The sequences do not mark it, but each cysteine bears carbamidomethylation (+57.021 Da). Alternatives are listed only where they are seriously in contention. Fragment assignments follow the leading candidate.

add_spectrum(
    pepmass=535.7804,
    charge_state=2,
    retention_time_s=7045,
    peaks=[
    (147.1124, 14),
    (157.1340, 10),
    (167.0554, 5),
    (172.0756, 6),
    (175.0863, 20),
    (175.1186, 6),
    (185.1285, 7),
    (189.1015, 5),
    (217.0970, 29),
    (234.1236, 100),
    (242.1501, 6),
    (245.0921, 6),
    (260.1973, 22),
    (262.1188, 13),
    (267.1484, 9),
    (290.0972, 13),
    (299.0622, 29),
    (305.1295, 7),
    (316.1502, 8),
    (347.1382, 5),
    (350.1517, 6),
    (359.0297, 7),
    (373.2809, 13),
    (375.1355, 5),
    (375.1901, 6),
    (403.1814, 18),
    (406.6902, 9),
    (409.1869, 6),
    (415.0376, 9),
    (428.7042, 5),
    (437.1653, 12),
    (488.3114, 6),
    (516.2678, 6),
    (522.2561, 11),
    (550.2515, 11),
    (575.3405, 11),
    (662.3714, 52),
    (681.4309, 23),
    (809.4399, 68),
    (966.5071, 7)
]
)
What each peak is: 147.11 = y1+; 260.20 = y2+; 373.28 = y3+; 488.31 = y4+; 575.34 = y5+; 662.37 = y6+; 809.44 = y7+; 262.12 = b2+; 409.19 = b3+; 245.09 = b2-NH3+; 234.12 = a2+; 290.10 = int SSD; 316.15 = int SDL; 403.18 = int SSDL; 437.17 = int FSSD
Candidates, best first: {"NFFSSDLLK": 0.99}
Formula: C50H75N11O15; Calculated mass: 1069.5444 Da; Intensity explained: 59%; Bonds covered: 7 of 8; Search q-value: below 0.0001; Protein match: Uncharacterized protein (Bd2726, Q6MJP4); Position in protein: 429-437; Residues the ladder does not order: N1-F2

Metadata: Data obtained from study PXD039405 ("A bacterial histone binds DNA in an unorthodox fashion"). Conditions of this sample: organism: Bdellovibrio bacteriovorus; material: cells; extract: whole cell extract; method: Q Exactive, HCD, 120 min gradient. Digestion of the proteins employed trypsin. Dissociation method: HCD.